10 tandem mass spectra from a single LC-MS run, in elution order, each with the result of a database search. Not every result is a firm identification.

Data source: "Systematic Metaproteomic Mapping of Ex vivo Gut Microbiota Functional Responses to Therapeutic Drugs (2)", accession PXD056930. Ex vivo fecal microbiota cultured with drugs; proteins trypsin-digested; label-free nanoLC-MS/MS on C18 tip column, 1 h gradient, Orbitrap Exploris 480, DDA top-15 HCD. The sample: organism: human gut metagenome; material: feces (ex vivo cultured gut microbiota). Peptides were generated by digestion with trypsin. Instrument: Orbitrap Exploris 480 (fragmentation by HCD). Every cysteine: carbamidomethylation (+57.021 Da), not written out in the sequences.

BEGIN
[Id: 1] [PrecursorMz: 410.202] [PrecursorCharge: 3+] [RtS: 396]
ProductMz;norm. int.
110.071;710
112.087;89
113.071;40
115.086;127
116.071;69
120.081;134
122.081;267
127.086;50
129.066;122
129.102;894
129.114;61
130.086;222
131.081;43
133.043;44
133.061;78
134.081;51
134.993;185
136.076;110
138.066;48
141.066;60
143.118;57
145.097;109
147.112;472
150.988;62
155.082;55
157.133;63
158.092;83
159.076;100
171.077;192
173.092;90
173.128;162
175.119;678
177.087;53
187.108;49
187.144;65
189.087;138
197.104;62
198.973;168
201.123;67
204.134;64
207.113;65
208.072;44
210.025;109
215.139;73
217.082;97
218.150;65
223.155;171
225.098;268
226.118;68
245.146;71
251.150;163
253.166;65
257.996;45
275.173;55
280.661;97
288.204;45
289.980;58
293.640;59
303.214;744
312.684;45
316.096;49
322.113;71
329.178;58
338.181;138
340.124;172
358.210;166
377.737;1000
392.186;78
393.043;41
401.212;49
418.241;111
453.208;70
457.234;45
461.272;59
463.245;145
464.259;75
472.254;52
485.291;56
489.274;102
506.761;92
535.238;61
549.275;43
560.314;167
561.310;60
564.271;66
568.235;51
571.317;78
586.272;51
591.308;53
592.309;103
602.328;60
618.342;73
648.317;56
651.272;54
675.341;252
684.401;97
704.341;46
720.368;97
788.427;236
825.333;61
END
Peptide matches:
- TDSHLDAADKR (confidence 0.99)
Formula: C49H81N17O20 | Cleavages seen: 10 of 10 | Order taken from the database: none
Identified fragments:
Imm-H 110.07
Imm-R-NH3 112.09
Imm-R 129.11
y1-NH3 158.09
y1 175.12
a2 189.09
b2 217.08
y5(2+) 280.66
y2 303.21
internal DSH-H2O 322.11
internal SHL 338.18
internal DSH 340.12
y3-NH3 401.21
y3 418.24
internal DSHL 453.21
y8(2+) 463.25
y4-NH3 472.25
y4 489.27
y9(2+) 506.76
y5 560.31
y10(2+) 564.27
b6-H2O 651.27
y6 675.34
y7 788.43

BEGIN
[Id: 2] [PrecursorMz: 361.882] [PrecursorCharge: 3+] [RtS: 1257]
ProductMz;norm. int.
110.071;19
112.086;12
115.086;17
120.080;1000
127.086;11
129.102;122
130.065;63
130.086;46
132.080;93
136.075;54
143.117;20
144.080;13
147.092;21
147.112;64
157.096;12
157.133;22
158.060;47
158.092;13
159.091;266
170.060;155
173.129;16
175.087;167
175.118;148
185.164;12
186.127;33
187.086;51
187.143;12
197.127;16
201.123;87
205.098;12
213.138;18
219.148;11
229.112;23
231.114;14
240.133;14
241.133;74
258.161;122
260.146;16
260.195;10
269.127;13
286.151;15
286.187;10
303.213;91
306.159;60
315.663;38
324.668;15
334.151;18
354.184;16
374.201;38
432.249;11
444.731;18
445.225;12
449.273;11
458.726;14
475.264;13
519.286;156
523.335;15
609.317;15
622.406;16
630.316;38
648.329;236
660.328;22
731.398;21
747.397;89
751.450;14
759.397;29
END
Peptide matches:
- WVVRPAVEK (confidence 0.45)
Identified fragments:
Imm-R-NH3 112.09
y1-H2O 129.10
y1-NH3 130.09
y1 147.11
Imm-W 159.09
a2 258.16
b2 286.15
y8(2+) 449.27

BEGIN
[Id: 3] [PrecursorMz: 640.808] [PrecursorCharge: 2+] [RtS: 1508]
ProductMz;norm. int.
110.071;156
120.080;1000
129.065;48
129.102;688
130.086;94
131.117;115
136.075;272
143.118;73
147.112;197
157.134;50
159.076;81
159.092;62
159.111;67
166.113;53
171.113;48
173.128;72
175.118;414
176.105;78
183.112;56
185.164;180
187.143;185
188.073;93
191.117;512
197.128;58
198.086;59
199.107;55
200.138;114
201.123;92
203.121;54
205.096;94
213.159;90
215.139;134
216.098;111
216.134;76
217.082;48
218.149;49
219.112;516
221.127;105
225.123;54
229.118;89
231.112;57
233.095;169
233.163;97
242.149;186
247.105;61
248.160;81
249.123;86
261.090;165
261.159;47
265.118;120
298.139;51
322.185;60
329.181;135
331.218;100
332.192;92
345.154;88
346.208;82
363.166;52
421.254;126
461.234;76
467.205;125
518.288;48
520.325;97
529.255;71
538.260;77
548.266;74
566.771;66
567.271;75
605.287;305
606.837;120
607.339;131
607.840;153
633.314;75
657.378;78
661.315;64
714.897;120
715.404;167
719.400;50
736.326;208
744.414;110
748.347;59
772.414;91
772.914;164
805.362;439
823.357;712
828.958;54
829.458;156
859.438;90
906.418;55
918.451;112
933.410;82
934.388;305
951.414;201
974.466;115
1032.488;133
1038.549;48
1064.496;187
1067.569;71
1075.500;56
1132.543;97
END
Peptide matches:
- FGTDDSHVVFR via the M+1 peak (confidence 0.99)
Formula: C57H82N16O18 | Cleavages seen: 10 of 10 | Order taken from the database: none
Identified fragments:
Imm-H 110.07
Imm-F 120.08
y1 175.12
b2 205.10
y2 322.19
y3 421.25
y4 520.33
y9-H2O(2+) 529.26
y9(2+) 538.26
y10(2+) 566.77
y10(2+) M+1 567.27
y5 657.38
y6 744.41
y7 859.44
y8 974.47
y10 1132.54

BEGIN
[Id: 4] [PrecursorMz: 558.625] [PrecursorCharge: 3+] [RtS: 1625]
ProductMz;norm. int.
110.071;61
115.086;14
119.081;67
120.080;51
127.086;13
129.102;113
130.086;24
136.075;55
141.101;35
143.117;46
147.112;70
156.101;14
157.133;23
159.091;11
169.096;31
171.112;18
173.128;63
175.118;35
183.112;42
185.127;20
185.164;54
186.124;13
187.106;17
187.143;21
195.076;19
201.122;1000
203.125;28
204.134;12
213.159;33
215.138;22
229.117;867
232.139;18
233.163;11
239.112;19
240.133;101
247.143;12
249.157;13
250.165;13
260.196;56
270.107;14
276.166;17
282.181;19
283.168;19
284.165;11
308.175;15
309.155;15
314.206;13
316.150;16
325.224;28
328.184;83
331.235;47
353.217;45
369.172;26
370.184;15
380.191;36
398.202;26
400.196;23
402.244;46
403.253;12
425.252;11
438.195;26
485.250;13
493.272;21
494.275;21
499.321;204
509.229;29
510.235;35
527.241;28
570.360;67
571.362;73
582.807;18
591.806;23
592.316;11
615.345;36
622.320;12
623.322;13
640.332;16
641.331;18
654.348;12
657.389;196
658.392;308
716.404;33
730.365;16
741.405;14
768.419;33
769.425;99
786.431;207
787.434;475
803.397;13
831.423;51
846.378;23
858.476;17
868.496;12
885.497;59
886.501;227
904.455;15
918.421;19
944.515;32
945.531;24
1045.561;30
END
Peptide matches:
- TQYVHTLN[Deamidated]GSGLAVGR (confidence 0.60)
Identified fragments:
Imm-H 110.07
Imm-Y 136.08
y1 175.12
y2 232.14
y4 402.24
y12-H2O(2+) 582.81
y12(2+) 591.81
y8 716.40
y9 831.42
y10 944.52
y11 1045.56

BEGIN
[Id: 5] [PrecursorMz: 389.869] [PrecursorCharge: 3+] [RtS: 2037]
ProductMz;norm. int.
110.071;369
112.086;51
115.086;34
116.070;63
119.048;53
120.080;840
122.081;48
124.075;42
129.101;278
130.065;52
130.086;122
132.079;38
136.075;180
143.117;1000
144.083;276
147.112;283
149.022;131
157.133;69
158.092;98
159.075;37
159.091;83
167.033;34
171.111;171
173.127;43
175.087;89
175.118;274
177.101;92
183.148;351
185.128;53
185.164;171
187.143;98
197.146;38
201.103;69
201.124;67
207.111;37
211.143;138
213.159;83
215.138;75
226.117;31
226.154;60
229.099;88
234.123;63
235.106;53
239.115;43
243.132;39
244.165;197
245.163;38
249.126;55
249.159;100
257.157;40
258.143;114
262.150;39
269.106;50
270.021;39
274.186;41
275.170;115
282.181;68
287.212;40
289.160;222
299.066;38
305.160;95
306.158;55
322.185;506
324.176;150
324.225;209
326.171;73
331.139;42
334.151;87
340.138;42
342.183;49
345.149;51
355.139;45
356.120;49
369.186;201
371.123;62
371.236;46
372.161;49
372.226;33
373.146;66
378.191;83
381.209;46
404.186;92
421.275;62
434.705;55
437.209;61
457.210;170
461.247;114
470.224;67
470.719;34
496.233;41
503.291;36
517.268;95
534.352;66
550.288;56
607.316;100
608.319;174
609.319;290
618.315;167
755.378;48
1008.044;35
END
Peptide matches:
- PIAMHTLDGGR (confidence 0.99)
Formula: C49H82N16O15S | Cleavages seen: 8 of 10 | Order taken from the database: P1-I2
Identified fragments:
Imm-H 110.07
Imm-R-NH3 112.09
y1-NH3 158.09
y1 175.12
a2 183.15
b2 211.14
b3 282.18
y3 289.16
b6(2+) 326.17
y7-H2O(2+) 369.19
y7(2+) 378.19
y4 404.19
y8-H2O(2+) 434.71
y9-H2O(2+) 470.22
y9-NH3(2+) 470.72
y5 517.27
b5 550.29
y6 618.32
y7 755.38

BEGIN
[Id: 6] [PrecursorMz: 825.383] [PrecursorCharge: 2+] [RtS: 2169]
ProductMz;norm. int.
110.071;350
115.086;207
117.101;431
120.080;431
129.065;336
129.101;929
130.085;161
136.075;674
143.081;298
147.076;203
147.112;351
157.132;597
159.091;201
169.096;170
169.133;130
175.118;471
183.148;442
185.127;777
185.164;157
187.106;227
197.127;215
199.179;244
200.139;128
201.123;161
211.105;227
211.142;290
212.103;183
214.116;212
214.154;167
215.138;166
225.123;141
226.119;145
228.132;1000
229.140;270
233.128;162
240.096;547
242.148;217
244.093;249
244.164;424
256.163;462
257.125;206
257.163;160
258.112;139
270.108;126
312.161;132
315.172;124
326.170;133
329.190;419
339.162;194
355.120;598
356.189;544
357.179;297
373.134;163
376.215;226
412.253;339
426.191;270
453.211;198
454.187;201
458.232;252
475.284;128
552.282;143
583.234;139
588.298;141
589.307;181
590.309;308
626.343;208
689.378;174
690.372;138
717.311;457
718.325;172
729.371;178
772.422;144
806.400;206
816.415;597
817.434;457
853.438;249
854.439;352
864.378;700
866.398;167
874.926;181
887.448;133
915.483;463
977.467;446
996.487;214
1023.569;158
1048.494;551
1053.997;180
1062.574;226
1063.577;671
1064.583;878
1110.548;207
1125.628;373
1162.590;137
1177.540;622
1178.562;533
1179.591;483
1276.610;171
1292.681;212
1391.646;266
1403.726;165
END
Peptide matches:
- EQDVEALFGSDEPGR via the M+1 peak (confidence 0.99)
Formula: C69H105N19O28 | Cleavages seen: 10 of 14 | Order taken from the database: E1-Q2, G9-D11, P13-G14
Identified fragments:
Imm-F 120.08
y1 175.12
b2-H2O 240.10
y3-NH3 312.16
y3 329.19
b3-H2O 355.12
b3 373.13
b4-H2O 454.19
y4 458.23
b5-H2O 583.23
y7 717.31
y8 864.38
y9 977.47
y10 1048.49
y11 1177.54
y12 1276.61
y13 1391.65

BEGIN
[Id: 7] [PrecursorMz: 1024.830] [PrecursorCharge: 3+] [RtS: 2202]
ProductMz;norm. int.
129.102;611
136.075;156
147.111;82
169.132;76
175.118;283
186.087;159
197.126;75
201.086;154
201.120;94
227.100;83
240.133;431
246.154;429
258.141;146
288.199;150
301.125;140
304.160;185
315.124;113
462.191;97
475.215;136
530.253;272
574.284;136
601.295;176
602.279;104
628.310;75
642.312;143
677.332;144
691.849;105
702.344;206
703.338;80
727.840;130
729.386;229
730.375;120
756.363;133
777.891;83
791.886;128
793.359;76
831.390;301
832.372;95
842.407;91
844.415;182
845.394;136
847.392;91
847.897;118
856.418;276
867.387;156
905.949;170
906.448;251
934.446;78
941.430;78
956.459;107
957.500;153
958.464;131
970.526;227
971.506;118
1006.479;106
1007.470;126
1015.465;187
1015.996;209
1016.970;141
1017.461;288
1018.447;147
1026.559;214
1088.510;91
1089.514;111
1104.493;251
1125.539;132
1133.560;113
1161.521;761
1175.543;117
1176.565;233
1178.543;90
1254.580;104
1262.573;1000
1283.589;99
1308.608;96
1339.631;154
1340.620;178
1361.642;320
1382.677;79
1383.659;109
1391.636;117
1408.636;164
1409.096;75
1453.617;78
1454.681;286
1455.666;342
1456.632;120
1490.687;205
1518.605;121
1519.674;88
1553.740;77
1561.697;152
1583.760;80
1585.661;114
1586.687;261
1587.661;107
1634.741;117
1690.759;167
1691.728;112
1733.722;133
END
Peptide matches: unidentified

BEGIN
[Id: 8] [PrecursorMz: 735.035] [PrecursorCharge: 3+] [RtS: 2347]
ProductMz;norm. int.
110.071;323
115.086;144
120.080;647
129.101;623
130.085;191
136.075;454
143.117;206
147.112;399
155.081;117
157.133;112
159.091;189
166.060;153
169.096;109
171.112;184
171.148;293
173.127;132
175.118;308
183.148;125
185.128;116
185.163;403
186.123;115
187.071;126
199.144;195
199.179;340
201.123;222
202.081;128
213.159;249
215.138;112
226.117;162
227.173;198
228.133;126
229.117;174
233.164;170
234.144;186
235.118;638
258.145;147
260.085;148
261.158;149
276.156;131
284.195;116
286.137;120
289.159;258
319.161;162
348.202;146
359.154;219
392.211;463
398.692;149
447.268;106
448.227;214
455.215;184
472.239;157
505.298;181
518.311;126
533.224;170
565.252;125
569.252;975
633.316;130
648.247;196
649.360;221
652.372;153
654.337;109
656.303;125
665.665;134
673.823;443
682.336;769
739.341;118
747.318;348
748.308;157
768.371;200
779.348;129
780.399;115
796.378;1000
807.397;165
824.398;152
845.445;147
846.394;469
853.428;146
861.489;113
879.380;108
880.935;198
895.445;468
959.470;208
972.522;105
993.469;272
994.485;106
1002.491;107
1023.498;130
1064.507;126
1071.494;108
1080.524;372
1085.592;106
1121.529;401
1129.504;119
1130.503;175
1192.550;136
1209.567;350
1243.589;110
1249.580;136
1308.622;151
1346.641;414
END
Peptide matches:
- LLDTFHCNQLLVVDEDNR via the M+2 peak (confidence 0.90)
Formula: C94H149N27O32S | Cleavages seen: 9 of 17 | Order taken from the database: D3-Q9, E15-D16
Identified fragments:
Imm-H 110.07
Imm-F 120.08
y1 175.12
a2 199.18
b2 227.17
y2 289.16
y4 533.22
b9(2+) 565.25
y5 648.25
y6 747.32
y7 846.39
y8 959.47
b9 1129.50
b9 M+1 1130.50

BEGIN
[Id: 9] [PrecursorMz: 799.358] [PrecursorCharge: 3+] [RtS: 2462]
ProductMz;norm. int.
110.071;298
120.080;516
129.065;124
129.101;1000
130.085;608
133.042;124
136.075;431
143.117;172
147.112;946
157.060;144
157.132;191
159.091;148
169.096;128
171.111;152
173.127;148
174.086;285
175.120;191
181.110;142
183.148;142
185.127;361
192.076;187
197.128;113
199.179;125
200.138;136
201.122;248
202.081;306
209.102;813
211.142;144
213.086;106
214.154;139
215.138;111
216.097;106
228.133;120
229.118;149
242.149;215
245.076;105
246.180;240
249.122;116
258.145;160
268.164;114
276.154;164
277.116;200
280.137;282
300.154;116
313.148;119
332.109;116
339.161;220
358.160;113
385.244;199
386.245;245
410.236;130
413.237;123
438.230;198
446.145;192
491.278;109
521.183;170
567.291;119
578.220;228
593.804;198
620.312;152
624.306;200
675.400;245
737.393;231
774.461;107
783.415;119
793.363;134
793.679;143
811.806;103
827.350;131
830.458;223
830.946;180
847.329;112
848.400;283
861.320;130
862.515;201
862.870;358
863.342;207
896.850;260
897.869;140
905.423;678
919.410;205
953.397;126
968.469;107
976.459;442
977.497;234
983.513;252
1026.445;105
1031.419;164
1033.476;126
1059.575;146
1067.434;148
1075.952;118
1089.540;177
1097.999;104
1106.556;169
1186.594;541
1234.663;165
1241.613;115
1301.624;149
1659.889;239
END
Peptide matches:
- NSEDLIAATSDCGSYVALSSAVK with a calcium ion in place of two protons (+37.947 Da); the site is not settled (confidence 0.90)
Identified fragments:
y1-H2O 129.10
y1-NH3 130.09
Imm-C(cam) 133.04
Imm-Y 136.08
y1 147.11
a2 174.09
b2 202.08
y2 246.18
internal SAV 258.15
internal SED 332.11
internal EDL 358.16
y4-H2O 386.25
internal DLIA 413.24
b4 446.15
y5 491.28
y7 675.40
y8 774.46
precursor-H2O(3+) 793.36
precursor-NH3(3+) 793.68
y16(2+) 827.35
y17(2+) 862.87
y18(2+) 919.41
y20(2+) 1033.48
y21(2+) 1098.00
y12 1241.61

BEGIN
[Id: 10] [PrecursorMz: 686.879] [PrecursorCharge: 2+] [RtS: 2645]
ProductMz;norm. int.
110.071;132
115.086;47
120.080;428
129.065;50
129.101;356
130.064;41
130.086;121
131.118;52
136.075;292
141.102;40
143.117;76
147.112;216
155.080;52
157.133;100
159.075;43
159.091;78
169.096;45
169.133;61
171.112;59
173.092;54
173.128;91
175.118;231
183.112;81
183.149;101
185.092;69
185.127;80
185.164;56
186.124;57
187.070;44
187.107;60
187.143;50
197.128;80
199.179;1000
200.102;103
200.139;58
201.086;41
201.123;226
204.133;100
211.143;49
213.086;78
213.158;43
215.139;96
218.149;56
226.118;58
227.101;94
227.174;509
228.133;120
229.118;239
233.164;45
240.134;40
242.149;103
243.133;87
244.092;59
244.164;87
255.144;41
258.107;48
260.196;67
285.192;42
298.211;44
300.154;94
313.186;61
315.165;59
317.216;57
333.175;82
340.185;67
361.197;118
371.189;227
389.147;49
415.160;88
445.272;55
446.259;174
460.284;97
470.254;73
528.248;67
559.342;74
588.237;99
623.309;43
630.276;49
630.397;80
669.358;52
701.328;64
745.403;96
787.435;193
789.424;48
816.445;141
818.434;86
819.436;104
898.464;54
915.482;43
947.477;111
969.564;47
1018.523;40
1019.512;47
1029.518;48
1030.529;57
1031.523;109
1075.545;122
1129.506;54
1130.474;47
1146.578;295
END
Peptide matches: no reliable match